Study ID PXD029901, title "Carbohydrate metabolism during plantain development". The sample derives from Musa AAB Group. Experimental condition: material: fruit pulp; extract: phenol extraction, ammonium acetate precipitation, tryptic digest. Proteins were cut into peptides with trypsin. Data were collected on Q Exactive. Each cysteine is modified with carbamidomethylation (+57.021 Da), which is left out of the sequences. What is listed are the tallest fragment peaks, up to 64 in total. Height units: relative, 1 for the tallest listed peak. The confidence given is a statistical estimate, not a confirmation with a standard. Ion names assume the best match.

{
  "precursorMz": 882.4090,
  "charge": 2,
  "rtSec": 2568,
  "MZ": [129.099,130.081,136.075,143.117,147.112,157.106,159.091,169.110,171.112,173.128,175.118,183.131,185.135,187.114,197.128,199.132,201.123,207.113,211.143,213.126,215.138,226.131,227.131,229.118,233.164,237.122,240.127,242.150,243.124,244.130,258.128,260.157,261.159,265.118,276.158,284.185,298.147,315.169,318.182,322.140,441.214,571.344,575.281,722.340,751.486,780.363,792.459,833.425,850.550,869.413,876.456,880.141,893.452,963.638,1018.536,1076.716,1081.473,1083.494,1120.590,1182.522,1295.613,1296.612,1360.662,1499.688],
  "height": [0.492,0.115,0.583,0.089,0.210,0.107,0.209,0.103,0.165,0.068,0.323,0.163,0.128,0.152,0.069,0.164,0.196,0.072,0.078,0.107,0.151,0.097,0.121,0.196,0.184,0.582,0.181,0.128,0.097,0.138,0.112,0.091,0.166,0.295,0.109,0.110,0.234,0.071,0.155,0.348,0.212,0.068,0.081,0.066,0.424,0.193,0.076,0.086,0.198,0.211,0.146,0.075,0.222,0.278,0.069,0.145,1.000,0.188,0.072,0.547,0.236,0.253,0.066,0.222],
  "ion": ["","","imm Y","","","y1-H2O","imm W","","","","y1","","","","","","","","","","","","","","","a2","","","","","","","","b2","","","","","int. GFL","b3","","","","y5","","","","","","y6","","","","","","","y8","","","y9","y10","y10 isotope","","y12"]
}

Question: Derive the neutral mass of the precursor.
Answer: A neutral mass of 1762.803 Da follows from (m/z − 1.00728) × 2.

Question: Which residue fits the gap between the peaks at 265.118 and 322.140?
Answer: The two peaks differ by 57.022; this matches glycine (G), residue mass 57.021.

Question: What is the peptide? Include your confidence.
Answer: TYGFLTPDFWMETR (99%)

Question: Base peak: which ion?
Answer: m/z: 1081.473 | Ion: y8 | Description: the last 8 residues (PDFWMETR), charge 1+